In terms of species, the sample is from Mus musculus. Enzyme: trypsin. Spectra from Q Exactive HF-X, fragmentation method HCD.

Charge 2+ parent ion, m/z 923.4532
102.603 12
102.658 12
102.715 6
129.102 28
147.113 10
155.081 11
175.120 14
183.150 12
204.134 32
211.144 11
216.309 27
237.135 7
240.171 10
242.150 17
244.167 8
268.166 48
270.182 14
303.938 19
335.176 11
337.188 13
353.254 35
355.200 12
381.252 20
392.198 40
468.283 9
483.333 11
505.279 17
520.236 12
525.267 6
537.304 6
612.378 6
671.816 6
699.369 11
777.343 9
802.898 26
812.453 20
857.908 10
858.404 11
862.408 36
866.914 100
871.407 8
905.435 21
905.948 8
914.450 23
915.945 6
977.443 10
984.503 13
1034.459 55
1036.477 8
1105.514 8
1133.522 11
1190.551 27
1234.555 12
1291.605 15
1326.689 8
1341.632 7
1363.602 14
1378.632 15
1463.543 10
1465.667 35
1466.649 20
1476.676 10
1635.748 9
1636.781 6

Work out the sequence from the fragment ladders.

A neutral mass of 1844.892 Da follows from the precursor at m/z 923.4532 with charge 2+.

y series, read from the C-terminus, starting from water plus a proton (19.018):
y1 147.113: +128.095 = K
y2 204.134: +57.021 = G
y3 335.176: +131.042 = M
y4 392.198: +57.022 = G
y5 505.279: +113.081 = L/I
y(n) 862.408: +357.129 = a gap, not read here
y(n) 977.443: +115.035 = D
y(n) 1034.459: +57.016 = G
y(n) 1133.522: +99.063 = V
y(n) 1190.551: +57.029 = G
y(n) 1291.605: +101.054 = T
y(n) 1378.632: +87.027 = S
y(n) 1465.667: +87.035 = S
Last y -> MH+ (whole peptide): 380.23 = a gap, not read here

b series | from N-terminus | start H+ (1.007):
b2 211.144: +210.137 = possibly L/I + P
b3 268.166: +57.022 = G
b4 381.252: +113.086 = L/I
b5 468.283: +87.031 = S
b(n) 812.453: +344.170 = a gap, not read here
b(n) 984.503: +172.050 = possibly D + G
b(n) 1341.632: +357.129 = a gap, not read here

From these steps alone: [210.137]GLSSTGVGD[357.129]LGMGK. Any L could be I.

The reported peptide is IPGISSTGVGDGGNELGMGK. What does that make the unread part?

The gap of 210.137 is IP, calculated 210.137.
The gap of 357.129 is GGNE, calculated 357.128.
The whole peptide comes to 1844.894 Da, against 1844.892 measured.

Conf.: 0.99
Peaks accounted for:
y1-H2O 129.102
y1 147.113
int PG 155.081
a2 183.150
y2 204.134
b2 211.144
a3 240.171
b3 268.166
y3 335.176
a4 353.254
int PGIS 355.200
b4 381.252
y4 392.198
b5 468.283
y5 505.279
b6-H2O 537.304
b9 812.453
y19-H2O^2 857.908
y19-NH3^2 858.404
y9 862.408
y19^2 866.914
prec-H2O^2 914.450
y10 977.443
b11 984.503
y11 1034.459
y12 1133.522
y13 1190.551
y14 1291.605
b15 1341.632
y15 1378.632
y16 1465.667